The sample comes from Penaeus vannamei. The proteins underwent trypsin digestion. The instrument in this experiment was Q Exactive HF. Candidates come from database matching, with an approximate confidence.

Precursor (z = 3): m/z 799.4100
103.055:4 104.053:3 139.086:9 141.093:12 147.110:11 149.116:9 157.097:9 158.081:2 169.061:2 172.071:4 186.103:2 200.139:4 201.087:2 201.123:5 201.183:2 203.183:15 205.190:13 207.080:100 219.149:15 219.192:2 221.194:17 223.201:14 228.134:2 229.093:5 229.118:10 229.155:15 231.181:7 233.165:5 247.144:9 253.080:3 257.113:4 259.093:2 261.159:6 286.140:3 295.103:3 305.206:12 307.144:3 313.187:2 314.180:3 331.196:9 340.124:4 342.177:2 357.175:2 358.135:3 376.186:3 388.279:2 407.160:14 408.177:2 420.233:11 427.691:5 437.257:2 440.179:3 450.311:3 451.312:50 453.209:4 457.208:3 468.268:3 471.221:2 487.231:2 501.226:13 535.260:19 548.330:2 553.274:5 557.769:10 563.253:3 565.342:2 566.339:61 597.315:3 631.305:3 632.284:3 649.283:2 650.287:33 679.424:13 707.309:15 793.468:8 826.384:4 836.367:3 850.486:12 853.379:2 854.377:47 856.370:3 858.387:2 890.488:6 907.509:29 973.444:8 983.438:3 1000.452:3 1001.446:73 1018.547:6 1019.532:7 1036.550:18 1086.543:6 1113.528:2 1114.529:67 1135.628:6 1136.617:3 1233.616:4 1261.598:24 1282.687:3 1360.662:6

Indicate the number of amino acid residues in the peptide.
Residues: 16.

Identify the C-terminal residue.
The residue is lysine (K).

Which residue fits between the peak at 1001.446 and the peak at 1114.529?
The separation is 113.083, consistent with leucine or isoleucine (L/I) at residue mass 113.084.

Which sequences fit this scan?
* (itraq8)-DDN(deam)GFFLFVEGGNIDK(itraq8): 99%

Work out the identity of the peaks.
172.071 is internal GN, 200.139 is internal NI-CO, 201.123 is internal VE-CO, 219.149 is internal FV-CO, 228.134 is internal NI, 229.093 is internal GGN, 229.118 is internal VE, 233.165 is internal FL-CO, 247.144 is internal FV, 261.159 is internal FL, 286.140 is internal VEG, 342.177 is internal GGNI, 358.135 is internal EGGN, 376.186 is internal FVE, 420.233 is b1, 451.312 is y1, 535.260 is b2, 548.330 is y2-H2O, 566.339 is y2, 632.284 is b3-H2O, 650.287 is b3, 679.424 is y3, 707.309 is b4, 793.468 is y4, 826.384 is a5, 836.367 is b5-H2O, 850.486 is y5, 854.377 is b5, 890.488 is y6-NH3, 907.509 is y6, 973.444 is a6, 983.438 is b6-H2O, 1001.446 is b6, 1018.547 is y7-H2O, 1019.532 is y7-NH3, 1036.550 is y7, 1114.529 is b7, 1135.628 is y8, 1261.598 is b8, 1282.687 is y9, 1360.662 is b9

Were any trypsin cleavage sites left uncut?
Missed sites: 0.

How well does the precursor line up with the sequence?
Calculated m/z: 799.4125; error: -3.1 ppm.

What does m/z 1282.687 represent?
m/z 1282.687 is due to y9, that is, the last 9 residues (FVEGGNIDK), charge 1+.